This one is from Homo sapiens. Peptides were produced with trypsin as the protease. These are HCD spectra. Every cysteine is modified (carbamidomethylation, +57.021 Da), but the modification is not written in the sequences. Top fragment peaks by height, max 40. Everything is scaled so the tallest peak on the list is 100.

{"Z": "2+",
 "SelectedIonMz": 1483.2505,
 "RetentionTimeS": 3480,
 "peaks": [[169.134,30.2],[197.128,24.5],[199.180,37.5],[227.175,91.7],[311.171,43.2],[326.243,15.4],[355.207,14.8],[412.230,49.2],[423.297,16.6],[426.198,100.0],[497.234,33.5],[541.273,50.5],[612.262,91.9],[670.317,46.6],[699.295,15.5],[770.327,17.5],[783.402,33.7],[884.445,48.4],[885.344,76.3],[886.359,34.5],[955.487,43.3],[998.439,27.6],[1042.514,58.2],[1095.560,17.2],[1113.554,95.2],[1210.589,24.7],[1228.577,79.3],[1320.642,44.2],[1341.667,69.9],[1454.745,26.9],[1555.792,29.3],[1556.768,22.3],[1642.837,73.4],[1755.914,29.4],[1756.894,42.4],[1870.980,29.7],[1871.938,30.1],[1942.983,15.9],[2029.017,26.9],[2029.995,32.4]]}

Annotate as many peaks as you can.
355.207	y3
412.230	y4
541.273	y5
670.317	y6
783.402	y7
884.445	y8
955.487	y9
1042.514	y10
1113.554	y11
1228.577	y12
1341.667	y13
1454.745	y14
1555.792	y15
1642.837	y16
1755.914	y17
2029.017	y20
1320.642	y26²⁺
227.175	b2
326.243	b3
423.297	b4
1095.560	b11
1210.589	b12
199.180	a2
169.134	internal-VP-CO
197.128	internal-VP
311.171	internal-PVN
426.198	internal-PVND
497.234	internal-PVNDA
612.262	internal-PVNDAD

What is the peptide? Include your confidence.
LLVPVNDADSADISTLLDASATLEEGHAK
Reliability: very high, 99%
Not ruled out: none in contention

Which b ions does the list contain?
b2, b3, b4, b11 and b12.

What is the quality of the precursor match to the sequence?
Referenced to the computed m/z of 1483.2537, the error is -2.1 ppm.